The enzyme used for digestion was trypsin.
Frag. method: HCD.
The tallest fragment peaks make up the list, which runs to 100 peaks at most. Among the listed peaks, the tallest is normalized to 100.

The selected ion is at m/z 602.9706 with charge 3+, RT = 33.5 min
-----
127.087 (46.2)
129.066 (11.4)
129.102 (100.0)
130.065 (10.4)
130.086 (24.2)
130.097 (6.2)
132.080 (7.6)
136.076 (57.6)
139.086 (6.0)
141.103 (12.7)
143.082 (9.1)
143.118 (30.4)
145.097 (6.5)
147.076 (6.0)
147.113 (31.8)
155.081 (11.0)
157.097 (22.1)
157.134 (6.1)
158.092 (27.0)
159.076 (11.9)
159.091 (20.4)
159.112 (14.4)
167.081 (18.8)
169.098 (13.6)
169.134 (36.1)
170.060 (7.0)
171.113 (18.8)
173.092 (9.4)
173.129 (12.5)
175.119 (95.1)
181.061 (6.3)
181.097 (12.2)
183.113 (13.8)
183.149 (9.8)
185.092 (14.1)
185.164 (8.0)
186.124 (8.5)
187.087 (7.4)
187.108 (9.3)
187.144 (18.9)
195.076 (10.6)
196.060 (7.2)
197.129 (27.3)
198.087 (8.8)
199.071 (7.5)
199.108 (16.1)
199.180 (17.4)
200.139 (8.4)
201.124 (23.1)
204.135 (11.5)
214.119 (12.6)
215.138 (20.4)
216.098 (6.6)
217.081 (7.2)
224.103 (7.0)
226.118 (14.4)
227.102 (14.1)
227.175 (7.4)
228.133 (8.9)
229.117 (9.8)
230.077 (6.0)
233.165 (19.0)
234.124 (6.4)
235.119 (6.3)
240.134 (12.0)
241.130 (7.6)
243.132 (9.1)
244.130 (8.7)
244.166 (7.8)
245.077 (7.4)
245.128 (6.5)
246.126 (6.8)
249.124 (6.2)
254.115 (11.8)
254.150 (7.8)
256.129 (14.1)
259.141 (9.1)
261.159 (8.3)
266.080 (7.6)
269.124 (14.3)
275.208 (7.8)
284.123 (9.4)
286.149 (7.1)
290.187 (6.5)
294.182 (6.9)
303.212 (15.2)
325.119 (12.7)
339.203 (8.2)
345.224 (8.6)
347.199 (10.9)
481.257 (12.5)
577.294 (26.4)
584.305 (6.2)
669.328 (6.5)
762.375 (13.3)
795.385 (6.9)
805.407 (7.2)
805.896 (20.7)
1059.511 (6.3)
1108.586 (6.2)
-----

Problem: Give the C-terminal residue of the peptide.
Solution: The residue is arginine (R).

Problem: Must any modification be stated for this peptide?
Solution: No modification to report.

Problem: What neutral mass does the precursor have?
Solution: By the relation M = (m/z − 1.00728) × 3, M is 1805.890 Da.

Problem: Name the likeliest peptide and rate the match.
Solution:
  VPSSVNFDRLDTEATR, very strong, 99%

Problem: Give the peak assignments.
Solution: y1-NH3 at 158.092; a2 at 169.134; y1 at 175.119; b2 at 197.129; y2-NH3 at 259.141; y8^2+ at 481.257; y5 at 577.294; b6 at 584.305; y11^2+ at 669.328; y13^2+ at 762.375; y7 at 805.407; y14^2+ at 805.896; y9-NH3 at 1059.511